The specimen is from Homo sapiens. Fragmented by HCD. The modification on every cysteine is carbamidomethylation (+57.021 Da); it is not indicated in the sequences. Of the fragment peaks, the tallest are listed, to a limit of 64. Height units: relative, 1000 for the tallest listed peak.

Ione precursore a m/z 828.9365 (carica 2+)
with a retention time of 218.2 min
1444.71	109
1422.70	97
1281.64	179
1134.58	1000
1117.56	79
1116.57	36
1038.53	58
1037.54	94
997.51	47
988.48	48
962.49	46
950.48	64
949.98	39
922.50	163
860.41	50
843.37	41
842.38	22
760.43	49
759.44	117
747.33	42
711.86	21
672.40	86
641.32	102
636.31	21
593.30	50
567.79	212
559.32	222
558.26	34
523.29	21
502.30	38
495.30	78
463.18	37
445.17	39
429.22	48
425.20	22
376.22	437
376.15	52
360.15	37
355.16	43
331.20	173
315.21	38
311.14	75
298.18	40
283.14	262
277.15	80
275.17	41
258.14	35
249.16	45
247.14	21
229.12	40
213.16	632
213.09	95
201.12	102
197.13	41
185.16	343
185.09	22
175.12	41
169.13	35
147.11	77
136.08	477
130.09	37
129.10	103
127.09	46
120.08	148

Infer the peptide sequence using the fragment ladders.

The neutral mass calculated from the precursor m/z 828.9365 and charge 2+ is 1655.858 Da.

y series, reading in from the C-terminus, initial value water plus a proton (19.018):
y1 147.11: +128.09 = K
y2 275.17: +128.06 = Q
y4 502.30: +227.13 = a gap that could be A + R, or L/I + N, or Q + V
y5 559.32: +57.02 = G
y6 672.40: +113.08 = L/I
y7 759.44: +87.04 = S
y8 922.50: +163.06 = Y
y9 1037.54: +115.04 = D
y10 1134.58: +97.04 = P
y11 1281.64: +147.06 = F
y12 1444.71: +163.07 = Y
MH+ - last y ion: 212.16 = a gap that could be L/I + V

The b ladder begins at 1.007 (a proton) and is read from the N-terminus:
b2 213.16: +212.15 = a gap that could be L/I + V
b3 376.22: +163.06 = Y
b4 523.29: +147.07 = F

These steps get as far as <gap 212.15>YFPDYSLG<gap 227.13>QK, leaving the gaps open. Mass does not tell L from I, so L stands for either.

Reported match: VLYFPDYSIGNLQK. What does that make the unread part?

The gap of 212.15 is VL, calculated 212.152.
The gap of 227.13 is NL, calculated 227.127.
Peptide mass: 1655.856 Da (calculated).

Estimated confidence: confident, 99%
Matched peaks: 120.08 [immonium F] | 129.10 [y1-H2O] | 130.09 [y1-NH3] | 136.08 [immonium Y] | 147.11 [y1] | 185.09 [int PD-CO] | 185.16 [a2] | 201.12 [int SI] | 213.09 [int PD] | 213.16 [b2] | 249.16 [int LY-CO] | 258.14 [y2-NH3] | 275.17 [y2] | 277.15 [int LY] | 283.14 [int YF-CO] | 311.14 [int YF] | 360.15 [int FPD] | 376.15 [int PDY] | 376.22 [b3] | 463.18 [int PDYS] | 495.30 [a4] | 502.30 [y4] | 523.29 [b4] | 559.32 [y5] | 567.79 [y10²⁺] | 641.32 [y11²⁺] | 672.40 [y6] | 759.44 [y7] | 922.50 [y8] | 1037.54 [y9] | 1116.57 [y10-H2O] | 1117.56 [y10-NH3] | 1134.58 [y10] | 1281.64 [y11] | 1444.71 [y12]